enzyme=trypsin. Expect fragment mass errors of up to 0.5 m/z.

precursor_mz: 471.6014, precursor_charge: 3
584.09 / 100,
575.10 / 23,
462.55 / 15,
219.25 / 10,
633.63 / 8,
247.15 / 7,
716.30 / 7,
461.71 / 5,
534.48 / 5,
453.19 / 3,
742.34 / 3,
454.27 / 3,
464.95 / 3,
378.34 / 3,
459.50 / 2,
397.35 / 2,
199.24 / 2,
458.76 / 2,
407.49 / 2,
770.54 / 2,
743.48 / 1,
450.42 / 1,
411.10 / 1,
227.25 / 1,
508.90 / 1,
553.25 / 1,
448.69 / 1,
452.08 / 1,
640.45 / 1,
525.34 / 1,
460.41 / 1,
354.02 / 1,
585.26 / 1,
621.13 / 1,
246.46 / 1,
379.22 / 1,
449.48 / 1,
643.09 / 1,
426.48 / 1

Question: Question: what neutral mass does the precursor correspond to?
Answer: Computed: 1411.782 Da. Method: (m/z − 1.00728) × 3.

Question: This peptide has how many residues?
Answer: 12 residues.

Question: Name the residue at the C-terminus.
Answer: Lysine, symbol K.

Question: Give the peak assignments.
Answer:
ion	m/z
a2	219.25
b2	247.15
y3	397.35
y9(2+)	534.48
y10-18(2+)	575.10
y10(2+)	584.09
y11(2+)	633.63

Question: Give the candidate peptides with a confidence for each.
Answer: FVVNVVDKDLHK - 0.98

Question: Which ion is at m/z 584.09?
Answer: Ion: y10(2+). m/z: 584.09. Corresponds to the last 10 residues (VNVVDKDLHK), charge 2+.

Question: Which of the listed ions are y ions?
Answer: y3, y9, y10 and y11.

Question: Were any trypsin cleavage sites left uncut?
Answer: The count is 1, after K8.